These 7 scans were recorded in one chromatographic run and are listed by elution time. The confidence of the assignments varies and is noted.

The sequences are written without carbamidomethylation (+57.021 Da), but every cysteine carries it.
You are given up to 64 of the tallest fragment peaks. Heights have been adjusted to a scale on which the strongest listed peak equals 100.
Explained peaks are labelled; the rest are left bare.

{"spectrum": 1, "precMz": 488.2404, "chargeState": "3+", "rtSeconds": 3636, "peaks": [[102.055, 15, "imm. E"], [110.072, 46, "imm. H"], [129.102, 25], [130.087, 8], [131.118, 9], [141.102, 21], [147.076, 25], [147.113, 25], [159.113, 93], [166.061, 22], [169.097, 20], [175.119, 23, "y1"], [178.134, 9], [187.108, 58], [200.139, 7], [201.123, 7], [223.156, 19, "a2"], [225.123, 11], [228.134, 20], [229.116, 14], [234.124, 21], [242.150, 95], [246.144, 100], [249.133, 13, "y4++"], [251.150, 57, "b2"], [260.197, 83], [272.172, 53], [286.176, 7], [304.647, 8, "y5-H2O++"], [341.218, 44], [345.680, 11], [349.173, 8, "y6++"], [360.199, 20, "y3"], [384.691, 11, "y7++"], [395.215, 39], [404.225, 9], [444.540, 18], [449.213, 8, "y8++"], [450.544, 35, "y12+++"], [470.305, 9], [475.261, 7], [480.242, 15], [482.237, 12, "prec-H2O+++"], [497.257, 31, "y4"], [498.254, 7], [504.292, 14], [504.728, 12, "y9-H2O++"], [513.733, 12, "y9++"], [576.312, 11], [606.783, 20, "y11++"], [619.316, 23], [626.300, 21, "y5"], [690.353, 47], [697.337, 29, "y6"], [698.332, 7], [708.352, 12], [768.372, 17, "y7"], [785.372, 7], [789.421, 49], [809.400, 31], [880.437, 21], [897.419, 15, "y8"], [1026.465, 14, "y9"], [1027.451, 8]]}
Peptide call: LHSVEEAAEHNAR
Probability: 99%
Mods: none
Precursor error: +2.3 ppm
Cleavage: one end was not made by the enzyme

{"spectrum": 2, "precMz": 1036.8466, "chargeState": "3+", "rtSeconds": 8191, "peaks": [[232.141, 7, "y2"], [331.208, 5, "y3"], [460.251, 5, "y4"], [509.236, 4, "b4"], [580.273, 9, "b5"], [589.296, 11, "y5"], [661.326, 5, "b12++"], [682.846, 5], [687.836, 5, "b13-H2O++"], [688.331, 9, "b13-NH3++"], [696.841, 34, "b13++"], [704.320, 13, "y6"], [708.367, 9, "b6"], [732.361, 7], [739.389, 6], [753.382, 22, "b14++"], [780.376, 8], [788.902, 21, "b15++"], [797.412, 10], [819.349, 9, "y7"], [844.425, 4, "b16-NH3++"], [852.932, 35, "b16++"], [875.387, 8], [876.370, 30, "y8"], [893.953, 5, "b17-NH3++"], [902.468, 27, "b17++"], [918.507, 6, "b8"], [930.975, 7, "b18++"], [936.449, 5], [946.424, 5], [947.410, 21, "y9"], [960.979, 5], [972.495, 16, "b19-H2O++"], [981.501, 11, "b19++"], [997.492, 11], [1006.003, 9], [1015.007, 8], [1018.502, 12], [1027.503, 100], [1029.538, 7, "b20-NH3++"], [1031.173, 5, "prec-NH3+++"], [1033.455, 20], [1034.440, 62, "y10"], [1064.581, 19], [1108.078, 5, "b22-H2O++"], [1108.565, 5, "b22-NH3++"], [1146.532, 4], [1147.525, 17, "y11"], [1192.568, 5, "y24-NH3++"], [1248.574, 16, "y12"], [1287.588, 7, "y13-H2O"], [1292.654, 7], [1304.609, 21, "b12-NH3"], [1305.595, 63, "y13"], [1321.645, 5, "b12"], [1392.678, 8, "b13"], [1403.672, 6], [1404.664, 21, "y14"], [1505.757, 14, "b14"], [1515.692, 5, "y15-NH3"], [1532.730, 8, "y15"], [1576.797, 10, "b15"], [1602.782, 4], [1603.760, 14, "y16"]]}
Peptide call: IEEHAKPISDSNAIAQVGTISAGN[+0.9840]DEEVGR
Probability: 99%
Mods: deamidation on N24
Precursor error: +5.5 ppm

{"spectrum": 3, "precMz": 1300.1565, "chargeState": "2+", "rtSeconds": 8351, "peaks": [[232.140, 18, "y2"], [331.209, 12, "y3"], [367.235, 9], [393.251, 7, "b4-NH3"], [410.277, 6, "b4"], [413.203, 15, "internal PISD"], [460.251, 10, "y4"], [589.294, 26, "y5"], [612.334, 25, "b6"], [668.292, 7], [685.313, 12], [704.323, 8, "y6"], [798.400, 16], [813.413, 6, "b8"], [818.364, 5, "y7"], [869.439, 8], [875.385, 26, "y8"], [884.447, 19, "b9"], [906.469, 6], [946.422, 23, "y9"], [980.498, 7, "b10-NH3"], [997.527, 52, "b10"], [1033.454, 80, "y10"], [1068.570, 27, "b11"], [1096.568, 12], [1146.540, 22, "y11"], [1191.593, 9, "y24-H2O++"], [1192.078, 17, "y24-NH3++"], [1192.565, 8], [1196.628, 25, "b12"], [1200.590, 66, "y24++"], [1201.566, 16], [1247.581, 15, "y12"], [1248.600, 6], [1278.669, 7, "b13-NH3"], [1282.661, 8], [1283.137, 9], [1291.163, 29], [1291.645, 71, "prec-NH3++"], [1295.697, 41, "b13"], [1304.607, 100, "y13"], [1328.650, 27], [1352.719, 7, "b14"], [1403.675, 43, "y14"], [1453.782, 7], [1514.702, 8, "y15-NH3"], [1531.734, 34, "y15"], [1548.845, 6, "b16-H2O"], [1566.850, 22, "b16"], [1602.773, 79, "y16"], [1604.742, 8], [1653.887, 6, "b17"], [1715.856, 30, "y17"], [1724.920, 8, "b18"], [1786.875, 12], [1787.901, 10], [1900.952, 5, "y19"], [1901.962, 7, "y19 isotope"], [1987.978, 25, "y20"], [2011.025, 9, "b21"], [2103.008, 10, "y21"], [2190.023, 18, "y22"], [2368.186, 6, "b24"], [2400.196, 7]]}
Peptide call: AKPISDSNAIAQVGTISAGNDEEVGR
Probability: 99%
Mods: none
Precursor error: +3.8 ppm
Cleavage: one end was not made by the enzyme

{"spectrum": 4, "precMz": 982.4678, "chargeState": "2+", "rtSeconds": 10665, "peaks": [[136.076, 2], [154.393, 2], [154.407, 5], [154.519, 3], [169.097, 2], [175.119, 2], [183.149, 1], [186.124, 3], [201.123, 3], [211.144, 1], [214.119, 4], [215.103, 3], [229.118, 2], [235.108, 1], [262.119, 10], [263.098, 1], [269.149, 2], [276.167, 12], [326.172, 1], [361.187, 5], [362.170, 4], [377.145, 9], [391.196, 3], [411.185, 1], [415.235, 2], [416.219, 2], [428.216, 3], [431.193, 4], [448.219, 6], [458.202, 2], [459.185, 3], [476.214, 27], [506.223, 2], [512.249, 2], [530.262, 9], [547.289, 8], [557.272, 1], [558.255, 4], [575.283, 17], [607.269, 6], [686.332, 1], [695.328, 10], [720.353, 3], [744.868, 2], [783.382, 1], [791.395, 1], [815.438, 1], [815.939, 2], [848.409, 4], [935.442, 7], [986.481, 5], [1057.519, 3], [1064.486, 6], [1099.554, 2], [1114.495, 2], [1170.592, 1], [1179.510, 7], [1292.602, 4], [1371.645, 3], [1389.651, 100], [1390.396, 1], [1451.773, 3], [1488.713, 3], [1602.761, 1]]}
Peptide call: no reliable match

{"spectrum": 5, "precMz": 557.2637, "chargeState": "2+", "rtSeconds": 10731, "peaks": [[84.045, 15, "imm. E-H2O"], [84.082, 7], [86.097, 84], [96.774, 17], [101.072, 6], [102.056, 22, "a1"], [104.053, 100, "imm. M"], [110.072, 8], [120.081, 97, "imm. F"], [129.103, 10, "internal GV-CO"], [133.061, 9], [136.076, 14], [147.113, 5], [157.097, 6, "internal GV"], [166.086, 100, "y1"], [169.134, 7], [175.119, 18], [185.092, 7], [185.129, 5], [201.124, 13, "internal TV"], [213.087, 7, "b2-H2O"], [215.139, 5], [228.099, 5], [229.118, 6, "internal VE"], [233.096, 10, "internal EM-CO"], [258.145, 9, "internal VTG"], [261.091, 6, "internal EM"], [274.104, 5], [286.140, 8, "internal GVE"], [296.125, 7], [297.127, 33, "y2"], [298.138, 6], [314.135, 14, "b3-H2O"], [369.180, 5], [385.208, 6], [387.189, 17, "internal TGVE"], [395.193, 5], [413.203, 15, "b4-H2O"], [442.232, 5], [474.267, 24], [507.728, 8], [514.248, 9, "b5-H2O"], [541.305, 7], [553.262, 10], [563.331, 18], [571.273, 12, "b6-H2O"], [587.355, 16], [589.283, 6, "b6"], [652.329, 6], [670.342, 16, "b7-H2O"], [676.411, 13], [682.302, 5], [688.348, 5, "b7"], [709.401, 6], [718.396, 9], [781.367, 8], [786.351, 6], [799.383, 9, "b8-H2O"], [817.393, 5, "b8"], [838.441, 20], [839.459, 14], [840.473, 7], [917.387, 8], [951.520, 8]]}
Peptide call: ETTVTGVEMF
Probability: 85%
Other candidates: anything else, probability 15%
Mods: none
Precursor error: +6.2 ppm
Cleavage: one end was not made by the enzyme

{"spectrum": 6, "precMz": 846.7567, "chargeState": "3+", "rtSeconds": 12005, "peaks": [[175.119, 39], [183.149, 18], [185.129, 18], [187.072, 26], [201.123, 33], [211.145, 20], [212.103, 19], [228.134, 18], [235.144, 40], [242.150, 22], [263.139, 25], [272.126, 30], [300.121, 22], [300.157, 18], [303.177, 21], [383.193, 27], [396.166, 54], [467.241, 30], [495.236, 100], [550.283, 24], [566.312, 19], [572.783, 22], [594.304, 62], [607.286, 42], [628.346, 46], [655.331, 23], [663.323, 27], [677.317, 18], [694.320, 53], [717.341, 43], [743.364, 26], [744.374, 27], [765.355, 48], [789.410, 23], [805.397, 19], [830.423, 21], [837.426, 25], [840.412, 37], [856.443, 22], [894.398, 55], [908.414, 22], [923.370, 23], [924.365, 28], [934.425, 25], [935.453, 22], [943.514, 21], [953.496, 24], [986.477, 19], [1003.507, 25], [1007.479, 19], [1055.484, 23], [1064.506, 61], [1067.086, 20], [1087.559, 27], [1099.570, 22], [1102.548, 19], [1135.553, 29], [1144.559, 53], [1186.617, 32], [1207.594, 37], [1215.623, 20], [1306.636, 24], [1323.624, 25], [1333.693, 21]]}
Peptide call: no reliable match

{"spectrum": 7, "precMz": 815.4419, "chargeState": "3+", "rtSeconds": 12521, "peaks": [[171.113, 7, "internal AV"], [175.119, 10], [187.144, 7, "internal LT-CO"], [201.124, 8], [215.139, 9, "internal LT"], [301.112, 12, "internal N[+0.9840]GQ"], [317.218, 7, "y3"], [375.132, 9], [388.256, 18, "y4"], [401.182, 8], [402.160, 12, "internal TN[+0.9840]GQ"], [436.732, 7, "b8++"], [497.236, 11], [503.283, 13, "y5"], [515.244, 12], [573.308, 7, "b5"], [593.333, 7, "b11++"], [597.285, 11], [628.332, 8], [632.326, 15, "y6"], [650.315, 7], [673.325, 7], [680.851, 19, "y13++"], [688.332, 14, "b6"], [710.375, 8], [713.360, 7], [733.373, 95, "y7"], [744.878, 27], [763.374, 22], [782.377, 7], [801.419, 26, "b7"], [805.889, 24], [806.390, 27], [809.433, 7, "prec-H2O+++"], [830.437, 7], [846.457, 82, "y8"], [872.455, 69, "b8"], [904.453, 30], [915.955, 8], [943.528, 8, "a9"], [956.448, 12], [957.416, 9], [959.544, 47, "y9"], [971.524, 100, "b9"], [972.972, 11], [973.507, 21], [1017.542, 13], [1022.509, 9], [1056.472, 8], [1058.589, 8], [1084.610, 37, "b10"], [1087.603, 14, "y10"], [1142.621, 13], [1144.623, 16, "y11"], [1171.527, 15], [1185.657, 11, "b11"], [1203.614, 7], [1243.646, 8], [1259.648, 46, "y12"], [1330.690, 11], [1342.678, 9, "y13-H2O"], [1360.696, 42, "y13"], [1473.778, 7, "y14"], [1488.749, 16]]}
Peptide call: KAMLEDIAVLTN[+0.9840]GQLITEDAGLK
Probability: 99%
Mods: deamidation on N12
Precursor error: +6.5 ppm

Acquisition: The proteins were cleaved with trypsin. Which instrument and fragmentation? Q Exactive and HCD.